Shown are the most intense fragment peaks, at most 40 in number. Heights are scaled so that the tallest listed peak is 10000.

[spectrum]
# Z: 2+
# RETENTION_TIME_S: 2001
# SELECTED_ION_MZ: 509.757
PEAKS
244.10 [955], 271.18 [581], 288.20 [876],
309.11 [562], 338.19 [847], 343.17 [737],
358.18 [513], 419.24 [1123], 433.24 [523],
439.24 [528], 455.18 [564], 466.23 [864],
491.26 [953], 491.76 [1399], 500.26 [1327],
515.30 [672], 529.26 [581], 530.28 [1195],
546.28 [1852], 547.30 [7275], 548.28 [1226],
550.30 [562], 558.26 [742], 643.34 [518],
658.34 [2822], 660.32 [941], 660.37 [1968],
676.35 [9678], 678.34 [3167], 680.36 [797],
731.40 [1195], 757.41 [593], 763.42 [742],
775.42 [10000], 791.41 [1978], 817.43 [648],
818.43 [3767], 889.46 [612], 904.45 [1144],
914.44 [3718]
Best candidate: NEVEQMIR, 99%
Mods: none; Formula: C41H71N13O15S; Intensity explained: 53%; Backbone bonds with an ion: 6 of 7; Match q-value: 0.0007; Source protein: Cytoplasmic dynein 1 heavy chain 1 (DYNC1H1, Q14204); Residues: 3431-3438; Organism: Homo sapiens; Observed mass: 1017.499 Da; Cleavage: one end was not made by the enzyme; Order taken from the database: I7-R8
Fragment assignments: y2 at 288.20; y3 at 419.24; y4 at 547.30; y5 at 676.35; y6 at 775.42; y7 at 904.45; b2 at 244.10; b3 at 343.17; y2-NH3 at 271.18; y4-NH3 at 530.28; y5-H2O at 658.34; y6-H2O at 757.41; b4-NH3 at 455.18

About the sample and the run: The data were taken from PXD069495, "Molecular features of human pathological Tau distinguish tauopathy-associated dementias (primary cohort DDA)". Taxon: Homo sapiens. Sample conditions: material: cerebral cortex; clinical group: Alzheimer disease; extract: sarkosyl-insoluble fraction. The enzyme used for digestion was trypsin. Measurements were performed with timsTOF Pro as the instrument.